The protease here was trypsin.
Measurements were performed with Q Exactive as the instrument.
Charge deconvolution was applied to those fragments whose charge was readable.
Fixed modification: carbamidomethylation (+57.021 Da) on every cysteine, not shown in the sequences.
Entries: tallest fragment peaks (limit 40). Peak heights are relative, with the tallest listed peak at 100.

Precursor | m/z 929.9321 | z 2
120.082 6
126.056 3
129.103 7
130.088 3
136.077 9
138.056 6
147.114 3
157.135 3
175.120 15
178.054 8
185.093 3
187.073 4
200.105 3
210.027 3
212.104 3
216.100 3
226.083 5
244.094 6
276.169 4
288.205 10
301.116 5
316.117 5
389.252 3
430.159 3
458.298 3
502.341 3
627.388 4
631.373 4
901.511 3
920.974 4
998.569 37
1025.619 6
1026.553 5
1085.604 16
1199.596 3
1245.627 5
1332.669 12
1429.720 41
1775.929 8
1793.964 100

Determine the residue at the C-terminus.
Arginine, i.e. R.

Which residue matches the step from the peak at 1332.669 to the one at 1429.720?
The residue matching the gap of 97.051 is proline (P), residue mass 97.053.

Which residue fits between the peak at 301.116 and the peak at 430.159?
The spacing of 129.043 matches glutamate (E), whose residue mass is 129.043.

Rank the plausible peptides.
ADNEPSCSPAAQELLTR
How sure: secure, 99%

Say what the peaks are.
y1 175.120
int(PS) 185.093
b2 187.073
int(AQ) 200.105
int(NE-CO) 216.100
int(NE-H2O) 226.083
int(NE) 244.094
y2 276.169
b3 301.116
y3 389.252
b4 430.159
y4 502.341
y8 901.511
y9 998.569
y10 1085.604
y11 1245.627
y12 1332.669
y13 1429.720

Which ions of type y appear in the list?
y1, y2, y3, y4, y8, y9, y10, y11, y12 and y13.

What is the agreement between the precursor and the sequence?
m/z calculated: 929.9336. Resulting error: -1.6 ppm.